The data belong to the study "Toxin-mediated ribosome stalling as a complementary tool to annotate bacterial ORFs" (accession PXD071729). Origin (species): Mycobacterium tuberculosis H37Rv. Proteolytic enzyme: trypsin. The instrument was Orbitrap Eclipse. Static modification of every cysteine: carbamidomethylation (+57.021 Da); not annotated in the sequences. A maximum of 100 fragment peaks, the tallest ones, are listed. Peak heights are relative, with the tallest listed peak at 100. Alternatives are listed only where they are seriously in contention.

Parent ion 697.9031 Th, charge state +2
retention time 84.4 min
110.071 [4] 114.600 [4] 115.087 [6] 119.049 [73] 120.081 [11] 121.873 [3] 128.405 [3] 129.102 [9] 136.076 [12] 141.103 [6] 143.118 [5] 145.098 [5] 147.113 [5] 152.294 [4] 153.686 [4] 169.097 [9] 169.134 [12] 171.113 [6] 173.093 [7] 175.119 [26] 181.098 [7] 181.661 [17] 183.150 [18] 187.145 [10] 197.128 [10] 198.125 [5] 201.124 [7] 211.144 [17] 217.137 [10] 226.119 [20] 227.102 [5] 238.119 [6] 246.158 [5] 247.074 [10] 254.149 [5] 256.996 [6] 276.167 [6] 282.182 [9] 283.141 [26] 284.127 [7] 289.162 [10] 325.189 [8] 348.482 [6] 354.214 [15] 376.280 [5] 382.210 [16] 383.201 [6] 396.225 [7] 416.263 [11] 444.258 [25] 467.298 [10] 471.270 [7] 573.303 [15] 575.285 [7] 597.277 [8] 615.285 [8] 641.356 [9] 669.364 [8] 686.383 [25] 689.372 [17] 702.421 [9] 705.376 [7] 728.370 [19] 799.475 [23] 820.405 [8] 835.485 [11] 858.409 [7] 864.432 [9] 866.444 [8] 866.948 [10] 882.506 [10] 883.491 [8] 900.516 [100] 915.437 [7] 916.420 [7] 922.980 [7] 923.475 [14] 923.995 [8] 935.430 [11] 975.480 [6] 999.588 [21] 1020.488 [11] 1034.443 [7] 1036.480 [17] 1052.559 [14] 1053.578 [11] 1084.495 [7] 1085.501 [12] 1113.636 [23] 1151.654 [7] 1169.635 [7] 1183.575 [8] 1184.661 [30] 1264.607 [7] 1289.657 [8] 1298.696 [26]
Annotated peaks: y8 900.516, y11 1184.661, y1 175.119, int(PAN) 283.141, y6 686.383, y4 444.258, y7 799.475, y10 1113.636, y9 999.588, a2 183.150, b2 211.144, int(PANV) 382.210, y5 573.303, y8-H2O 882.506, y12^2+ 641.356, b3 282.182, y8-NH3 883.491, y6-NH3 669.364, b4 396.225, y2 246.158
Candidate peptides:
  LPANVTLLEPTAR (almost certain, 99%)
Formula: C62H107N17O19
Calculated mass: 1393.7929 Da
Bond coverage: 11 of 12
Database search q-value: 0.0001
Species: Mycobacterium tuberculosis
Neutral mass: 1393.792 Da
Residues the ladder does not order: P10-T11